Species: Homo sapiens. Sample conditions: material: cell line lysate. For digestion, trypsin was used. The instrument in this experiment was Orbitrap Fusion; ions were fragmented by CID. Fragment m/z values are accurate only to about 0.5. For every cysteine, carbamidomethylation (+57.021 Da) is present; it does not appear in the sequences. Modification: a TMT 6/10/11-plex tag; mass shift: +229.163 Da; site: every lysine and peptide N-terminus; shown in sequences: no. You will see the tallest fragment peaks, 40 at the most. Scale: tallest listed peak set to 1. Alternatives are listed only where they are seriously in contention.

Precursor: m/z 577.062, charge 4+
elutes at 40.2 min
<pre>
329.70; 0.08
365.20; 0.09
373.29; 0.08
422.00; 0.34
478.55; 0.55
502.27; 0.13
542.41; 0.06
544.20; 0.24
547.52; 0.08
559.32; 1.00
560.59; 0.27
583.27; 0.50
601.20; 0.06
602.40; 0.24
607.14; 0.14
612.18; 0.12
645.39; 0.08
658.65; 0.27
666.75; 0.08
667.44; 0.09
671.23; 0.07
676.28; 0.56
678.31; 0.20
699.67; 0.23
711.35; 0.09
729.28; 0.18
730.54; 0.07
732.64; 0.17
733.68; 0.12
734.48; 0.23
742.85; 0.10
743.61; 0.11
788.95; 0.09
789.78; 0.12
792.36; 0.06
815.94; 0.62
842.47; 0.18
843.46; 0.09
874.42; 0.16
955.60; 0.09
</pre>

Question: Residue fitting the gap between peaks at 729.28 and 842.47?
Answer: Between the peaks lies a gap of 113.19, matching leucine or isoleucine (L/I), for which the residue mass is 113.08.

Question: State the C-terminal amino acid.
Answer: Arginine, written R.

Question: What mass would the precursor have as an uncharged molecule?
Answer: (m/z − 1.00728) × 4 = 2304.219 Da.

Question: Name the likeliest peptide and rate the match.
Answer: EELQLLQEQGSYVGEVVR
Estimated confidence: almost certain, 99%
Also possible: nothing close

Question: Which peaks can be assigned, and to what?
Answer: {"y(3) +VVR": 373.29, "y(4) +E": 502.27, "y(5) +G": 559.32, "y(6)²⁺ +V": 329.70, "y(10)²⁺": 547.52, "y(11)²⁺ +E": 612.18, "y(12)²⁺ +Q": 676.28, "y(13)²⁺ +L": 732.64, "y(14)²⁺ +L": 788.95, "b(3) +EEL": 601.20, "b(4) +Q": 729.28, "b(5) +L": 842.47, "b(5)²⁺": 422.00, "b(6) +L": 955.60, "b(6)²⁺": 478.55, "b(10)²⁺": 699.67, "b(11)²⁺ +S": 742.85, "b(13)²⁺ +YV": 874.42, "y(12)-H2O²⁺": 666.75, "b(3)-H2O": 583.27, "b(4)-H2O": 711.35, "b(5) iso1": 843.46}

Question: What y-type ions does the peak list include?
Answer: y3, y4, y5, y6, y10, y11, y12, y13 and y14.

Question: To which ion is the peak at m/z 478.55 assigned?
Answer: It is b(6)²⁺ at m/z 478.55: the first 6 residues (EELQLL), charge 2+.